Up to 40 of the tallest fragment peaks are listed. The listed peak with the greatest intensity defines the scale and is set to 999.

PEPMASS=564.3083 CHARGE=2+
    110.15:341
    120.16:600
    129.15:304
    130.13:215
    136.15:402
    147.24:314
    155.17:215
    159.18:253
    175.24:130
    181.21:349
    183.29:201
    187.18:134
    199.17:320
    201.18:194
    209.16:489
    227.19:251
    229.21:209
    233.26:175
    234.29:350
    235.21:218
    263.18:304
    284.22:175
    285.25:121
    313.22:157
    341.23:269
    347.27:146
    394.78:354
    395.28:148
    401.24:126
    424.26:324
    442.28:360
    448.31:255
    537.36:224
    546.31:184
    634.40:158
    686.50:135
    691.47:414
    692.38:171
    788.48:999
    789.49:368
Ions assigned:
* 147.24 = y1 +K
* 234.29 = y2 +S
* 347.27 = y3 +I
* 448.31 = y4 +T
* 634.40 = y5 +W
* 691.47 = y6 +G
* 788.48 = y7 +P
* 394.78 = y7²⁺
* 227.19 = b2 +EP
* 129.15 = y1-H2O
* 209.16 = b2-H2O
* 199.17 = a2
* 159.18 = immonium W
* 692.38 = y6 isotope
* 789.49 = y7 isotope
Interpretation: EPIPGWTISK
Posterior probability: 0.99
Modified residues: none; Intensity explained: 47%; Bond coverage: 8 of 9; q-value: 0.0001; From protein: Fatty acyl-CoA reductase (LOC725187, A0A7M6UQ04); Position in protein: 238-247; Precursor neutral mass: 1126.602 Da; Stretches of unproven order: E1-P2

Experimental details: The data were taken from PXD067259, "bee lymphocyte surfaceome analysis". The biological source of the sample is Apis mellifera. The peptides result from digestion with trypsin. Instrument = Orbitrap Exploris 240; fragmentation = HCD. Low-resolution MS/MS; allow 0.5 m/z on fragment masses.